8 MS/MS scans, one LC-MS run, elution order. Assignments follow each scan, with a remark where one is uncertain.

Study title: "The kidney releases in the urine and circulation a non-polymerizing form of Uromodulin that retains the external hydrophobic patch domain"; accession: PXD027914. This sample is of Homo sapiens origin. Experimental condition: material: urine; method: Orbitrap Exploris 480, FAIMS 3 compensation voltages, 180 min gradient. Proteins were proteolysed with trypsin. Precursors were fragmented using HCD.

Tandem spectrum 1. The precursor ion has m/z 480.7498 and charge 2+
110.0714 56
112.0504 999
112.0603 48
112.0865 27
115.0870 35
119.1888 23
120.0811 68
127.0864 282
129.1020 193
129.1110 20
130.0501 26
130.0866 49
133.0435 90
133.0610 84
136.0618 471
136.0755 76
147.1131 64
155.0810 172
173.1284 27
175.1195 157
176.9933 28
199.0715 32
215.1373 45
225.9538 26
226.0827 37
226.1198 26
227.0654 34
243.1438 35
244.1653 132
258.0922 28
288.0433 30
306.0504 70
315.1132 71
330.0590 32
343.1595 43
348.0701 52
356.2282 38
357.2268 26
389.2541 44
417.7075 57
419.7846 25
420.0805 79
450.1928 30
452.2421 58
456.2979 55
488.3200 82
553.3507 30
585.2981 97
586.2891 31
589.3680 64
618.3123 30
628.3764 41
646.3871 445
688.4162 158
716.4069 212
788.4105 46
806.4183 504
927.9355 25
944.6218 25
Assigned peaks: 112.09 = imm(R-NH3), 127.09 = a2, 133.04 = imm(C(cam)), 155.08 = b2, 175.12 = y1, 315.11 = b3, 389.25 = y3, 452.24 = y8 2+, 488.32 = y4, 589.37 = y5, 628.38 = y6-H2O, 646.39 = y6, 788.41 = y7-H2O, 806.42 = y7
Leading candidate: GPC(cam)GTVLTR
Confidence in the match: high
Mods: carbamidomethylation on C3
Calculated monoisotopic mass: 959.4859 Da
Mass error: -0.8 ppm
Protein: Uromodulin (UMOD, P07911)
Order not fixed by the main ion series: L7-T8

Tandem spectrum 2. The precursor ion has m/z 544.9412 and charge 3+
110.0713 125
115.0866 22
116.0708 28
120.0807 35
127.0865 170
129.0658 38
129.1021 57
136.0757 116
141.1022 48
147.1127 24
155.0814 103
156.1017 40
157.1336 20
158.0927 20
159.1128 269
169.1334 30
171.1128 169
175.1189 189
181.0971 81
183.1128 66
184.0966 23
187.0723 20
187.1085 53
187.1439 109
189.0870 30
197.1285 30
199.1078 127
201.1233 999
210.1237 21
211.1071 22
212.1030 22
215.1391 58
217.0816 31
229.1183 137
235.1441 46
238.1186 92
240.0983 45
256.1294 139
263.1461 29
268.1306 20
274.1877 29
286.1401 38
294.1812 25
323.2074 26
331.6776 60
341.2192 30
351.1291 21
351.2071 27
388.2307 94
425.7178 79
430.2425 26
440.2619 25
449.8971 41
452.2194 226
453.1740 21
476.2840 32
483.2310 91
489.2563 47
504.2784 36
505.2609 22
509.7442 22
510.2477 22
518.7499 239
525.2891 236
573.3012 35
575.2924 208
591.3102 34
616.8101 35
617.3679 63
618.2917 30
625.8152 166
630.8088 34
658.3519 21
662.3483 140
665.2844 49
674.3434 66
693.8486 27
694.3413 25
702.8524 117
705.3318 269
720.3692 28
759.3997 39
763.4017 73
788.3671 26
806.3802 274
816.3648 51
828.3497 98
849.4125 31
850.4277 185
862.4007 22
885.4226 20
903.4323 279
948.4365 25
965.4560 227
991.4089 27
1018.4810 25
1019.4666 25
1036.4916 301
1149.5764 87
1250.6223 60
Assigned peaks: 110.07 = imm(H), 127.09 = internal-GP-CO, 155.08 = internal-GP, 158.09 = y1-NH3, 171.11 = internal-LG, 175.12 = y1, 181.10 = internal-PT-H2O, 187.07 = internal-AN(deam), 187.14 = internal-TL-CO, 189.09 = internal-ST, 197.13 = internal-TL-H2O, 199.11 = internal-PT, 201.12 = a2, 211.11 = b2-H2O, 215.14 = internal-TL, 229.12 = b2, 238.12 = internal-GPT-H2O, 256.13 = internal-GPT, 263.15 = y4 2+, 268.13 = b3-H2O, 274.19 = y2, 286.14 = b3, 331.68 = y5 2+, 388.23 = y3, 425.72 = y7 2+, 449.90 = y12 3+, 483.23 = y8 2+, 509.74 = y9-H2O 2+, 510.25 = y9-H2O 2+ iso1, 518.75 = y9 2+, 525.29 = y4, 575.29 = y10 2+, 616.81 = y11-H2O 2+, 625.82 = y11 2+, 662.35 = y5, 674.34 = y12 2+, 693.85 = y13-H2O 2+, 694.34 = y13-NH3 2+, 702.85 = y13 2+, 759.40 = y14 2+, 763.40 = y6, 850.43 = y7, 948.44 = y8-NH3, 965.46 = y8, 1018.48 = y9-H2O, 1019.47 = y9-NH3, 1036.49 = y9, 1149.58 = y10, 1250.62 = y11
Leading candidate: DLGPTLAN(deam)STHHNVR
Confidence in the match: high
Mods: deamidation on N8
Calculated monoisotopic mass: 1631.8016 Da
Mass error: +0.1 ppm
Protein: Lysosomal acid glucosylceramidase (GBA1, P04062)
Order not fixed by the main ion series: none

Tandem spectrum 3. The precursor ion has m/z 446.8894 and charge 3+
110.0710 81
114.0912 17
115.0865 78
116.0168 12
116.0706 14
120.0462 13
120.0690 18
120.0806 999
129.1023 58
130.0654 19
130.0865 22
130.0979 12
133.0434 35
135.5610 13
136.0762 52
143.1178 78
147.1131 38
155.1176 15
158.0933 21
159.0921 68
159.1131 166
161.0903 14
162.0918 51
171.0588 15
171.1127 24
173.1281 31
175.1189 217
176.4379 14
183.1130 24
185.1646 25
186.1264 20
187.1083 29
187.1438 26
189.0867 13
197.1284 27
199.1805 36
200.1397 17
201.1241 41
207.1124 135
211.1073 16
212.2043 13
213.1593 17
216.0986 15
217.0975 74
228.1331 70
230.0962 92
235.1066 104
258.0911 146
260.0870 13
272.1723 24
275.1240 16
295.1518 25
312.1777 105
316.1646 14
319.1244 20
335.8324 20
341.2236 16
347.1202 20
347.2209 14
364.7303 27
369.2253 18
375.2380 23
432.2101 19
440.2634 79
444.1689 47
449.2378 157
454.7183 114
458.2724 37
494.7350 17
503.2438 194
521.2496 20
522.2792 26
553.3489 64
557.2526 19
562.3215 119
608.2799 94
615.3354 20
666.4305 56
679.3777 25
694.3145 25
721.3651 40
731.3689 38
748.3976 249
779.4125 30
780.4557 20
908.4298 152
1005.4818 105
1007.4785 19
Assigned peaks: 110.07 = imm(H), 120.08 = imm(F), 133.04 = imm(C(cam)), 158.09 = y1-NH3, 159.09 = imm(W), 159.11 = internal-SV-CO, 175.12 = y1, 187.11 = internal-SV, 197.13 = internal-VP, 207.11 = a2, 217.10 = b2-H2O, 230.10 = internal-PC(cam)-CO, 235.11 = b2, 258.09 = internal-PC(cam), 275.12 = internal-HH, 295.15 = y2-NH3, 312.18 = y2, 316.16 = b3-H2O, 335.83 = y7 3+, 432.21 = y3-NH3, 444.17 = internal-PC(cam)W, 449.24 = y3, 454.72 = y6 2+, 494.74 = y7-NH3 2+, 503.24 = y7 2+, 557.25 = internal-PC(cam)WL, 562.32 = y4, 694.31 = internal-PC(cam)WLH, 731.37 = y5-NH3, 748.40 = y5, 908.43 = y6, 1005.48 = y7
Leading candidate: FSVPC(cam)WLHHR
Confidence in the match: high
Mods: carbamidomethylation on C5
Calculated monoisotopic mass: 1337.6451 Da
Mass error: +0.9 ppm
Protein: Napsin-A (NAPSA, O96009)
Order not fixed by the main ion series: F1-S2

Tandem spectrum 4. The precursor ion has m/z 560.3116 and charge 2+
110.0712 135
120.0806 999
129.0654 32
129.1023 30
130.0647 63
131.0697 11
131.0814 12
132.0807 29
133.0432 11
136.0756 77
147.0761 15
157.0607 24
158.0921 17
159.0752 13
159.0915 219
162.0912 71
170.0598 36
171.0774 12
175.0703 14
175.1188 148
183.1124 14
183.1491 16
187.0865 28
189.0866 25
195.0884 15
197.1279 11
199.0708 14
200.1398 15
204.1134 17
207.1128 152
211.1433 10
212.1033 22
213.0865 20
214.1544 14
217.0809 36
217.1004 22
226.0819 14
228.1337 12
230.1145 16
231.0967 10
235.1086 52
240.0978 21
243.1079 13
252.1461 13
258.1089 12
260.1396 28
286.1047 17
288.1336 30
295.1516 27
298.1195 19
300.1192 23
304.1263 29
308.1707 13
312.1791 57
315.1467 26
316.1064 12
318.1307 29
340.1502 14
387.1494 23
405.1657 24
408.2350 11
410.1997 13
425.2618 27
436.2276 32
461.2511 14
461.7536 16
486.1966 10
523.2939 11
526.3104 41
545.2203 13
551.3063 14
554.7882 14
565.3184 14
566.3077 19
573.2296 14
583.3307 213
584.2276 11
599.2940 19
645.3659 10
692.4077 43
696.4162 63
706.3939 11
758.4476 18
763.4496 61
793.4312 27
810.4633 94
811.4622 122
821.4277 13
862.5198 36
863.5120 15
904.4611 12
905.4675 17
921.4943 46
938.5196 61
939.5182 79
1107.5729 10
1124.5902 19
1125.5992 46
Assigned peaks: 120.08 = imm(F), 158.09 = y1-NH3, 175.12 = y1, 228.13 = internal-VAG, 230.11 = a2, 240.10 = b2-H2O, 258.11 = b2, 340.15 = b3-NH3, 410.20 = b4-H2O, 551.31 = parent-H2O 2+, 692.41 = y6, 763.45 = y7, 862.52 = y8
Leading candidate: QEVAGSLIFR
Confidence in the match: low

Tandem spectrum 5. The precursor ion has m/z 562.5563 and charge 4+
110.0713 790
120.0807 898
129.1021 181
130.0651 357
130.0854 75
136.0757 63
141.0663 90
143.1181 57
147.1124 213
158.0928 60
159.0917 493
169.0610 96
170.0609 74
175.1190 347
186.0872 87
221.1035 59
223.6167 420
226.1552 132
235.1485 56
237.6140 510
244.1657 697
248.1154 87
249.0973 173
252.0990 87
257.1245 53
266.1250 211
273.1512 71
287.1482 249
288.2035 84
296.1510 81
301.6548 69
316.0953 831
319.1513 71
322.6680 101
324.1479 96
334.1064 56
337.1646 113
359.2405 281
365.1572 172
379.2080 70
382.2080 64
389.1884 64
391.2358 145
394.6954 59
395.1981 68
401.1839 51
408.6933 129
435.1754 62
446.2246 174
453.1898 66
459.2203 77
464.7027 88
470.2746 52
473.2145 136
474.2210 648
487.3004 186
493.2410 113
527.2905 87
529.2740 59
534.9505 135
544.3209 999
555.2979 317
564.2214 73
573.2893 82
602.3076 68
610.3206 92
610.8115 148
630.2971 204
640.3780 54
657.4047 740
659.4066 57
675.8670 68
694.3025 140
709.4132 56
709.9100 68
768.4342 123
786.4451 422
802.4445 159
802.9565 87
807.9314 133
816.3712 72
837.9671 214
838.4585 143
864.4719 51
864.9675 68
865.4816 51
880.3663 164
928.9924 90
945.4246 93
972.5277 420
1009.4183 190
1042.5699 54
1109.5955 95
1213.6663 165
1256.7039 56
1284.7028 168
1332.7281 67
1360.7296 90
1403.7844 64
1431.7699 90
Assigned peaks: 110.07 = imm(H), 120.08 = imm(F), 129.10 = y1-H2O, 130.09 = y1-NH3, 147.11 = y1, 226.16 = y2-H2O, 237.61 = b4 2+, 244.17 = y2, 248.12 = b2-H2O, 249.10 = b2-NH3, 266.13 = b2, 287.15 = b5 2+, 319.15 = b3-H2O, 322.67 = b6 2+, 337.16 = b3, 379.21 = internal-AHVA, 382.21 = y6-NH3 2+, 391.24 = y3, 446.22 = a4, 474.22 = b4, 573.29 = b5, 709.41 = y12 2+, 709.91 = y12 2+ iso1, 802.44 = y14 2+, 807.93 = b15 2+, 837.97 = y15 2+, 864.47 = b16 2+, 864.97 = b16 2+ iso1, 928.99 = b17 2+
Leading candidate: HQAHVAGETVARPLFLEFPK
Confidence in the match: high
Mods: none
Calculated monoisotopic mass: 2246.1960 Da
Mass error: +0.0 ppm
Protein: Lysosomal alpha-glucosidase (GAA, P10253)
Order not fixed by the main ion series: H1-Q2, G7-E8, T9-F15

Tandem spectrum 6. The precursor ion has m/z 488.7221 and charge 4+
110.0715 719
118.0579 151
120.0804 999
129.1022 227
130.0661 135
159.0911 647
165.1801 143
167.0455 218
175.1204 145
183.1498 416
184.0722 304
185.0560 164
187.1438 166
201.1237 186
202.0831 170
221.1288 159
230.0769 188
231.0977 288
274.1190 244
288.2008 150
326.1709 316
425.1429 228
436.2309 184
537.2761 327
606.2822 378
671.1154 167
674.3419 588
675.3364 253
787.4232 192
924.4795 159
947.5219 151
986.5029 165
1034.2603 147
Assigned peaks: 110.07 = imm(H), 120.08 = imm(F), 159.09 = imm(W), 175.12 = y1, 202.08 = a2, 230.08 = b2, 326.17 = internal-DPL, 425.14 = internal-N(deam)GDH, 436.23 = y3, 537.28 = y4, 606.28 = y10 2+, 674.34 = y5, 787.42 = y6, 924.48 = y7
Leading candidate: NDPLDWN(deam)GDHIHTNFR
Confidence in the match: fairly high
Mods: deamidation on N7
Calculated monoisotopic mass: 1950.8609 Da
Mass error: -0.8 ppm
Protein: Membrane-bound transcription factor site-1 protease (MBTPS1, Q14703)
Order not fixed by the main ion series: N1-D2, P3-W6, N7-D9, N14-F15

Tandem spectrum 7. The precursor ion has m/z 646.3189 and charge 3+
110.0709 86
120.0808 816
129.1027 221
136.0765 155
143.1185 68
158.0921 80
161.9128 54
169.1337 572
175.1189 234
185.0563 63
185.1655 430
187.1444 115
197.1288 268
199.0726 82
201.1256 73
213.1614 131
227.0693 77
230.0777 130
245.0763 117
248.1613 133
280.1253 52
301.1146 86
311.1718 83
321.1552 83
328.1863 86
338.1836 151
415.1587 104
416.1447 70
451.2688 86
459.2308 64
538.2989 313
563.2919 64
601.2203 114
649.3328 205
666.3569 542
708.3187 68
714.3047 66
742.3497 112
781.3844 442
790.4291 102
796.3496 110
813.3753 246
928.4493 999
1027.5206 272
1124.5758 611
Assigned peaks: 120.08 = imm(F), 136.08 = imm(Y), 158.09 = y1-NH3, 169.13 = internal-PV-CO, 175.12 = y1, 185.17 = a2, 197.13 = internal-PV, 201.13 = internal-SL, 213.16 = b2, 230.08 = internal-ND, 301.11 = internal-DAN, 321.16 = y2-NH3, 328.19 = b3, 338.18 = y2, 415.16 = internal-ANDN, 416.14 = internal-DAND, 451.27 = y3, 538.30 = y4, 649.33 = y5-NH3, 666.36 = y5, 781.38 = y6, 796.35 = b8-NH3, 813.38 = b8, 928.45 = y7, 1027.52 = y8, 1124.58 = y9
Leading candidate: VLDANDNAPVFN(deam)QSLYR
Confidence in the match: high
Mods: deamidation on N12
Calculated monoisotopic mass: 1935.9327 Da
Mass error: +1.1 ppm
Protein: Protocadherin gamma-C3 (PCDHGC3, Q9UN70)
Order not fixed by the main ion series: V1-L2, A4-A8

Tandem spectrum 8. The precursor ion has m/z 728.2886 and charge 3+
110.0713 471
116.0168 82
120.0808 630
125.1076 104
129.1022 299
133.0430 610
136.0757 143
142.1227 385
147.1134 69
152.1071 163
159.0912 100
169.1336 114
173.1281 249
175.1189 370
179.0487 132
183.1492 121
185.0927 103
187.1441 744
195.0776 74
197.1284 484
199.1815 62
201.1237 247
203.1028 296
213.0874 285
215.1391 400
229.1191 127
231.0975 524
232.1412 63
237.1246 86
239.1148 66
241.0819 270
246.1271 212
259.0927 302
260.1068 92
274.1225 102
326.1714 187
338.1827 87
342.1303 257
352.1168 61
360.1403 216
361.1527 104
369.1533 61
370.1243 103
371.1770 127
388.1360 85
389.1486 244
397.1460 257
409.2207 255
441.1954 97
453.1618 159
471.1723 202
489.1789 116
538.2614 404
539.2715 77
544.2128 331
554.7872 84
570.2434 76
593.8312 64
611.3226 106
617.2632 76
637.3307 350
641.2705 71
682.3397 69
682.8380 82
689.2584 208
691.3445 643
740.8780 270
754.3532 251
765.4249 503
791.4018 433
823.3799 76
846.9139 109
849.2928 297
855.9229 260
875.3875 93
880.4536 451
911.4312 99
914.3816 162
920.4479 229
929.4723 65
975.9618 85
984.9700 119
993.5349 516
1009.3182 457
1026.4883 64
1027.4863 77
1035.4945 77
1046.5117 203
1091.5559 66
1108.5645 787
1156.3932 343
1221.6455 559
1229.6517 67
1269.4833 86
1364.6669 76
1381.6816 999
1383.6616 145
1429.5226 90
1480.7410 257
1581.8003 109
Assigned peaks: 110.07 = imm(H), 120.08 = imm(F), 133.04 = imm(C(cam)), 175.12 = y1, 369.15 = a3, 397.15 = b3, 544.21 = b4, 641.27 = b5, 689.26 = y5, 754.35 = b6, 849.29 = y6, 914.38 = b7, 1009.32 = y7, 1027.49 = b8, 1156.39 = y8, 1269.48 = y9, 1429.52 = y10
Leading candidate: (carb)-DTHFPIC(cam)IFC(cam)C(cam)GC(cam)C(cam)HR
Confidence in the match: low